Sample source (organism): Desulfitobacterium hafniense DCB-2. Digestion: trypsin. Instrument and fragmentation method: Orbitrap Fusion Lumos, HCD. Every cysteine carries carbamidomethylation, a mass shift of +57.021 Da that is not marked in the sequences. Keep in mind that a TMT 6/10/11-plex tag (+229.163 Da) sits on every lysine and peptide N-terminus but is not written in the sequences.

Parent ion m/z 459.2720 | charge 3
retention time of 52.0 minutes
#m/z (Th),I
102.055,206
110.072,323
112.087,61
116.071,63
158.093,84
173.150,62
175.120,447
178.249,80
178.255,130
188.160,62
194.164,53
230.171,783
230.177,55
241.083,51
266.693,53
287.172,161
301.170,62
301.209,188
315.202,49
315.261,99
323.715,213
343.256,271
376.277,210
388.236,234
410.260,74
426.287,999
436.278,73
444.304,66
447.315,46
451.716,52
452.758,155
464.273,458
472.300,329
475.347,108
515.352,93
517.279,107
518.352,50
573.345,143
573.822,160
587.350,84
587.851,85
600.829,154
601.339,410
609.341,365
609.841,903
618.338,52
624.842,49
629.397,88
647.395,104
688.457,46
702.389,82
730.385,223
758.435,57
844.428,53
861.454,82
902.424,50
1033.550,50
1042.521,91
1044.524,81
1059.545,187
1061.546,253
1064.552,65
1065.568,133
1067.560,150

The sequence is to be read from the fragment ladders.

The neutral mass is 1374.794 Da for the 3+ precursor at m/z 459.2720.

b ions in order from the N-terminus, measured from a proton (1.007):
b1 343.256: +342.249 = L/I with the terminal +229.16
b2 472.300: +129.044 = E
b3 601.339: +129.039 = E
b4 730.385: +129.046 = E
b5 844.428: +114.043 = N
(MH+ - H2O) less the final b ion: 513.36 = a gap consistent with K(+229.16) + R

Reading, N- to C-terminus: LEEEN(513.36 Da) (unresolved stretches are given as masses). L is written for L/I.

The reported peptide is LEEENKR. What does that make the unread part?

- K(tmt)R: calculated 513.359, observed 513.36
Peptide mass: 1374.787 Da (calculated).

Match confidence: 0.99
Peaks accounted for: {"102.055": "imm(E)", "112.087": "imm(R-NH3)", "158.093": "y1-NH3", "175.120": "y1", "230.171": "whole tag", "266.693": "y2^2", "315.202": "y3-NH3^2", "315.261": "a1", "323.715": "y3^2", "343.256": "b1", "388.236": "y4^2", "444.304": "a2", "452.758": "y5^2", "472.300": "b2", "515.352": "y2-NH3", "517.279": "y6^2", "573.345": "a3", "601.339": "b3", "629.397": "y3-NH3", "702.389": "a4", "730.385": "b4", "758.435": "y4-NH3", "844.428": "b5", "1033.550": "y6"}